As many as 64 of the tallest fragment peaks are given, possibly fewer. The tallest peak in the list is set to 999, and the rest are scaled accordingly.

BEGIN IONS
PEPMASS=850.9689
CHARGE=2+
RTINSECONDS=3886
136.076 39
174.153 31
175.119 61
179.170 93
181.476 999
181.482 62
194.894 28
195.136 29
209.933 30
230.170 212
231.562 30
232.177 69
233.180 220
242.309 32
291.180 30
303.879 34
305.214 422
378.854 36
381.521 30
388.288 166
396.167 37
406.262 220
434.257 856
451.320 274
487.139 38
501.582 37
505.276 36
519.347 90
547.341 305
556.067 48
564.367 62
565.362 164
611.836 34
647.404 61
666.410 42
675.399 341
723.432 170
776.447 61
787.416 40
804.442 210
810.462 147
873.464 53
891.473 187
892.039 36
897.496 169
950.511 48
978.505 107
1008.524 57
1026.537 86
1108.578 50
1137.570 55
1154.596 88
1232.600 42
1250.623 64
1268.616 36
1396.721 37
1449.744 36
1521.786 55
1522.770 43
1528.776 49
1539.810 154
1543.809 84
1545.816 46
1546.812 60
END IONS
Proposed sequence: (tmtpro)-ELQESSGTNK(tmtpro) 0.99
PTMs: a TMTpro tag on the N-terminus and a TMTpro tag on K10
Molecular formula: C59[13C]14H123N15[15N]4O26
Calculated mass: 1699.9238 Da
From protein: Trimethylguanosine synthase (Tgs1, Q923W1)
Taxon: Mus musculus
Measured neutral mass: 1699.923 Da
Order taken from the database: none
Interpreted peaks: y1 +K(tmtpro) = 451.320, y2 +N = 565.362, y3 +T = 666.410, y4 +G = 723.432, y5 +S = 810.462, y6 +S = 897.496, y7 +E = 1026.537, y8 +Q = 1154.596, b1 +(tmtpro)-E = 434.257, b2 +L = 547.341, b3 +Q = 675.399, b4 +E = 804.442, b5 +S = 891.473, b6 +S = 978.505, b9 +GTN = 1250.623, y7-H2O = 1008.524, y8-NH3 = 1137.570, b4-NH3 = 787.416, b5-H2O = 873.464, b9-H2O = 1232.600, a1 = 406.262, a2 = 519.347, a3 = 647.404, a4 = 776.447, a6 = 950.511, tag ion = 305.214

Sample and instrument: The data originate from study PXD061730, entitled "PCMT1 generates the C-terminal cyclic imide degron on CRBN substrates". Species listed for the study: Homo sapiens and Mus musculus. Sample details: run type: fraction series; material: hippocampus; tmt channels: wild type and Crbn knockout mice (4 each); fraction: 14. The digestion used trypsin. These are HCD spectra acquired on Orbitrap Eclipse.